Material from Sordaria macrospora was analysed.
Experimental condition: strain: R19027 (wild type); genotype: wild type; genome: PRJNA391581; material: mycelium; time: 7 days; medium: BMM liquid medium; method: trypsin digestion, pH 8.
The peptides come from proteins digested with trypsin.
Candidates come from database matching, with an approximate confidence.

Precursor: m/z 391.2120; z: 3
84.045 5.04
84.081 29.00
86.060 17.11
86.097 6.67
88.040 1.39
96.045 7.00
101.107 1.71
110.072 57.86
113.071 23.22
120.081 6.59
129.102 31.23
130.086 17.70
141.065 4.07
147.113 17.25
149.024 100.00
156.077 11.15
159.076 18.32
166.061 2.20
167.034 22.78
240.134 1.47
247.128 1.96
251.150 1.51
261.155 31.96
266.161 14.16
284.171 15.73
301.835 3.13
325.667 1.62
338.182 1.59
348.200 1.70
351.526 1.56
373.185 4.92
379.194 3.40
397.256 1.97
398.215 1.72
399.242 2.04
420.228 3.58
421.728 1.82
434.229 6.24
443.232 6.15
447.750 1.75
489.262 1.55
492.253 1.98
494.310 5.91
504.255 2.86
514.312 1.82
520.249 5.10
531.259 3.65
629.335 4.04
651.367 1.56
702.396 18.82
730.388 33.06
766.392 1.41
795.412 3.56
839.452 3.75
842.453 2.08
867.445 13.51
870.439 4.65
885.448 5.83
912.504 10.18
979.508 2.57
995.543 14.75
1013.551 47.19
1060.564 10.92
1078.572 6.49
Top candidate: GTTDRFPIHK
Est. probability: 99%
PTMs: none; Formula: C52H82N16O15; Monoisotopic mass: 1170.6146 Da; Bond coverage: 7 of 9; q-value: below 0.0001; From protein: Actin-like ATPase domain-containing protein (SMACR_05288, A0A8S8ZKZ6); Protein positions: 383-392; Organism: Sordaria macrospora; Precursor neutral mass: 1170.614 Da; Residues the ladder does not order: G1-T2, R5-F6
Peak annotations: 84.081 = immonium K-NH3, 86.097 = immonium L/I, 88.040 = immonium D, 101.107 = immonium K, 110.072 = immonium H, 120.081 = immonium F, 129.102 = y1-H2O, 130.086 = y1-NH3, 141.065 = b2-H2O, 147.113 = y1, 159.076 = b2, 266.161 = y2-H2O, 284.171 = y2, 348.200 = internal-PIH, 373.185 = internal-TDR, 397.256 = y3, 399.242 = y6²⁺, 447.750 = y7-H2O²⁺, 494.310 = y4, 504.255 = b9-H2O²⁺, 514.312 = internal-RFPI, 520.249 = internal-TDRF, 870.439 = b8-H2O, 912.504 = y7, 995.543 = y8-H2O, 1013.551 = y8